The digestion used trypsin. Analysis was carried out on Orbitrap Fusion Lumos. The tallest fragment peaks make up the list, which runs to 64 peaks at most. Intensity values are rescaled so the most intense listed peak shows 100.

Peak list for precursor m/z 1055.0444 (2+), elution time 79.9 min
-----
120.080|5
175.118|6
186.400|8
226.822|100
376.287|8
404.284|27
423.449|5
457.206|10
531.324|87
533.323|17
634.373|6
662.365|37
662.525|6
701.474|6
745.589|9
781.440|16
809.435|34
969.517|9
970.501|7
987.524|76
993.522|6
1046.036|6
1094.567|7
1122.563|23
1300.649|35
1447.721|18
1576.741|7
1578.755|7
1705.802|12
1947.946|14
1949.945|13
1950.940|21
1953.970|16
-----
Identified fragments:
y1	175.118
y5	531.324
y9	987.524
y12	1300.649
y13	1447.721
y15	1705.802
b1	404.284
b2	533.323
b3	662.365
b4	809.435
b6	993.522
b7	1122.563
b11	1578.755
y9-H2O	969.517
y9-NH3	970.501
a1	376.287
a3	634.373
a4	781.440
a7	1094.567
precursor-H2O(2+)	1046.036
int PPFD	457.206
Imm-F	120.080
Matches:
  (tmtpro)-VEEFPSEPPFDGVISR | near certain, 99%
Calculated mass: 2108.0751 Da; Mass error: -0.4 ppm; Bonds covered: 8 of 15; Measured neutral mass: 2108.074 Da; Order not shown by the fragments: P5-S6, P8-D11, G12-S15